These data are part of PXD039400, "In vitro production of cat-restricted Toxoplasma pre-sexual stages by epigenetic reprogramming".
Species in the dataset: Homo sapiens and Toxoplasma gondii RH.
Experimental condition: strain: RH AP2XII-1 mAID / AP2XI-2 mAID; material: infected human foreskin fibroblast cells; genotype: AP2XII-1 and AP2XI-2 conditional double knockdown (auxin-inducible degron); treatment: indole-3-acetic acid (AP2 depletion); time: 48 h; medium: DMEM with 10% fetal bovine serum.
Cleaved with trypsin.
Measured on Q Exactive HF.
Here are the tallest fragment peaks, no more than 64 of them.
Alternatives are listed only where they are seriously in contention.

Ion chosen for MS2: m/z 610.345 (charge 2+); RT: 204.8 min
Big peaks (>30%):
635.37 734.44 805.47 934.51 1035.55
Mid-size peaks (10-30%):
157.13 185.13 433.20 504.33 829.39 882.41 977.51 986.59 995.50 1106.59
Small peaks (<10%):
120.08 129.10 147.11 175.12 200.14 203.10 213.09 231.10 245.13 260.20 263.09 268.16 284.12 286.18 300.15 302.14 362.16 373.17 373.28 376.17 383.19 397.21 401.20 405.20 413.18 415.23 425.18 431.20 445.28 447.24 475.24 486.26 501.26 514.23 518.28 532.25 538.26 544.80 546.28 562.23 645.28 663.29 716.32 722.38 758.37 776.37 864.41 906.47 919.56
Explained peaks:
147.11: y1 +K
260.20: y2 +L
373.28: y3 +I
504.33: y4 +M
635.37: y5 +M
734.44: y6 +V
805.47: y7 +A
934.51: y8 +E
1035.55: y9 +T
518.28: y9^2
1106.59: y10 +A
185.13: b2 +LA
286.18: b3 +T
486.26: b5 +EA
129.10: y1-H2O
544.80: y10-H2O^2
268.16: b3-H2O
397.21: b4-H2O
829.39: b8-H2O
157.13: a2
203.10: int. TE-CO
213.09: int. TE-H2O
231.10: int. TE
245.13: int. MI
263.09: int. MM
300.15: int. EAV
362.16: int. VMM
373.17: int. ATEA
376.17: int. MMI
401.20: int. TEAV
431.20: int. EAVM
433.20: int. AVMM
475.24: int. VMMI
Sequence: LATEAVMMILK [0.99]
Modifications: none
Theoretical neutral mass: 1218.6716 Da
Backbone bonds with an ion: 10 of 10
Organism: Toxoplasma gondii
Order not fixed by the main ion series: none